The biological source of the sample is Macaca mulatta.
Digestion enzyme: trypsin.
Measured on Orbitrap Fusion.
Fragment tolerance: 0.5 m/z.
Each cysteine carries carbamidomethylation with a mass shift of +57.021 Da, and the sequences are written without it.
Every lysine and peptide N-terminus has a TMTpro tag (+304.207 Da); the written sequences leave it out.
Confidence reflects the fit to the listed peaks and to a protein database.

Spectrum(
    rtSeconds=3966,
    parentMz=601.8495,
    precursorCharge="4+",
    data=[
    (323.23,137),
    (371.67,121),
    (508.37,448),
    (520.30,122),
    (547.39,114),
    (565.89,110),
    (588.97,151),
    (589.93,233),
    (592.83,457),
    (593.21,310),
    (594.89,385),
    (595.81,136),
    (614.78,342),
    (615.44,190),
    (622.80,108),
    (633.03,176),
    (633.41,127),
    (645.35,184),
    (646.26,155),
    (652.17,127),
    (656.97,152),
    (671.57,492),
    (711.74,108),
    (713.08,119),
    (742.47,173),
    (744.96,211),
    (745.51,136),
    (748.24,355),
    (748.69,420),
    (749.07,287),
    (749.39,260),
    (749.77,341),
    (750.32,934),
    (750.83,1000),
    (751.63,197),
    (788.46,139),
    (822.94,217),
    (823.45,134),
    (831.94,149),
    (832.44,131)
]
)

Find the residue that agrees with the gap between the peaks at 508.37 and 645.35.
The interval measures 136.98 and matches histidine (H), residue mass 137.06.

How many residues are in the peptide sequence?
Its length is 13 residues.

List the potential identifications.
SKEFQLFSSPHGK, probability 99%

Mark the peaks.
508.37 = y2 | 645.35 = y3 | 323.23 = y3++ | 742.47 = y4 | 588.97 = y8++ | 614.78 = b5++ | 671.57 = b6++ | 744.96 = b7++ | 788.46 = b8++ | 831.94 = b9++

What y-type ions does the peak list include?
y2, y3, y4 and y8.

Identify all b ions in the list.
b5, b6, b7, b8 and b9.